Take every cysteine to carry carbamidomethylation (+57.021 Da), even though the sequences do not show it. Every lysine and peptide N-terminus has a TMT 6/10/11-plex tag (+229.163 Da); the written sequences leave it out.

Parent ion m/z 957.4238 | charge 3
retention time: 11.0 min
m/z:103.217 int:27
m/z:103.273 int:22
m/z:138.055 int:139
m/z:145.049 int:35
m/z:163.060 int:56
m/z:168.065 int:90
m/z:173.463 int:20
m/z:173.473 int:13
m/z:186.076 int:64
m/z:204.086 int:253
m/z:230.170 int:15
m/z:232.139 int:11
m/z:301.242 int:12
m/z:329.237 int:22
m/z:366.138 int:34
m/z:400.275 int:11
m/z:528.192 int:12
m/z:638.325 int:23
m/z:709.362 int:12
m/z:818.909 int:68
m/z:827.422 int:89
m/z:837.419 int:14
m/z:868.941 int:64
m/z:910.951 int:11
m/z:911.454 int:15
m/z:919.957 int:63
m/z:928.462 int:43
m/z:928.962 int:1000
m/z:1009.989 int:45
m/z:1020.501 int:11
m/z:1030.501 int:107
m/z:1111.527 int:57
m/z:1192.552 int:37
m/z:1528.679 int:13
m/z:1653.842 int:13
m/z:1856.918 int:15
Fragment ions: 232.14: y2 +GR; 638.33: y6; 709.36: y7 +A; 837.42: y8 +Q; 329.24: b1 +V; 400.28: b2 +A; 928.46: b7-NH3; 301.24: a1; 138.06: ox HexNAc fragment; 168.07: ox HexNAc-2H2O; 186.08: ox HexNAc-H2O; 204.09: ox HexNAc; 366.14: ox HexHexNAc; 528.19: ox Hex2HexNAc; 827.42: Y0++; 928.96: Y1++; 1030.50: Y2++; 1111.53: Y3++; 1192.55: Y4++; 1653.84: Y0; 1856.92: Y1; 230.17: whole tag
Candidates:
1. VAN[Glycan:HexNAc2Hex5]SSEQAGSYVGR, probability 90%
Modifications: an N-glycan of composition HexNAc2Hex5 on N3
Precursor mass error: -1.9 ppm
Explained intensity: 82%
Bonds covered: 6 of 13
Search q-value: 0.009
Protein: Hydrolase-like protein (CTHT_0049390, G0SB94)
Location: 141-154
Organism: Chaetomium thermophilum
Order not fixed by the main ion series: N3-E6, G9-V12, G13-R14

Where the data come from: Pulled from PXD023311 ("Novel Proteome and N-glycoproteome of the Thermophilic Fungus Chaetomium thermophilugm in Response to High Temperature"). Sampled organism(s): Thermochaetoides thermophila. The sample: strain: CGMCC 3.17990; material: mycelium; medium: CCM medium; time: 3 days growth; temperature: 30, 50 and 55 °C mixed in one TMT set; fraction: 13. Cleaved with trypsin. The peptide ions were fragmented by HCD; the mass spectrometer was Q Exactive Plus.